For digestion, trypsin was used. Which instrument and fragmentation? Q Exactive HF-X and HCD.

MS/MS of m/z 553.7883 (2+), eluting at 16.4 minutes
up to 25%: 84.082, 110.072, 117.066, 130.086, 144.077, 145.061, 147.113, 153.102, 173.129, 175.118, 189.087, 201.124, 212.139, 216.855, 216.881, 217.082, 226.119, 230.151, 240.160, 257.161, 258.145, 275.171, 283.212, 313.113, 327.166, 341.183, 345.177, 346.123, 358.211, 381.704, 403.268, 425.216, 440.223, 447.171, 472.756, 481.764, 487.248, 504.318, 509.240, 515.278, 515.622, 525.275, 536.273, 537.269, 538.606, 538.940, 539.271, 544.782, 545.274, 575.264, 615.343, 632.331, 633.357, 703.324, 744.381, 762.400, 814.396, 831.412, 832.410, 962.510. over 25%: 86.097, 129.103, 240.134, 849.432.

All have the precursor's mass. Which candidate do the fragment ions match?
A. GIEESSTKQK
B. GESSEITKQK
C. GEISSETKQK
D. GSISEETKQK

GSISEETKQK, option D.

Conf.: 99%
What each peak is: 84.082 [imm. K-NH3]; 86.097 [imm. L/I]; 117.066 [a2+]; 129.103 [y1-H2O+]; 130.086 [y1-NH3+]; 145.061 [b2+]; 147.113 [y1+]; 173.129 [SI-CO internal]; 189.087 [SE-CO internal]; 201.124 [SI internal]; 217.082 [SE internal]; 230.151 [a3+]; 240.134 [b3-H2O+]; 257.161 [y2-H2O+]; 258.145 [b3+]; 275.171 [y2+]; 327.166 [b4-H2O+]; 345.177 [b4+]; 346.123 [SEE internal]; 358.211 [TKQ internal]; 381.704 [y6++]; 403.268 [y3+]; 425.216 [y7++]; 447.171 [SEET internal]; 472.756 [y8-H2O++]; 481.764 [y8++]; 487.248 [ETKQ internal]; 504.318 [y4+]; 525.275 [y9++]; 544.782 [precursor-H2O++]; 545.274 [precursor-NH3++]; 615.343 [y5-H2O+]; 633.357 [y5+]; 744.381 [y6-H2O+]; 762.400 [y6+]; 814.396 [b8-H2O+]; 831.412 [y7-H2O+]; 832.410 [b8+]; 849.432 [y7+]; 962.510 [y8+]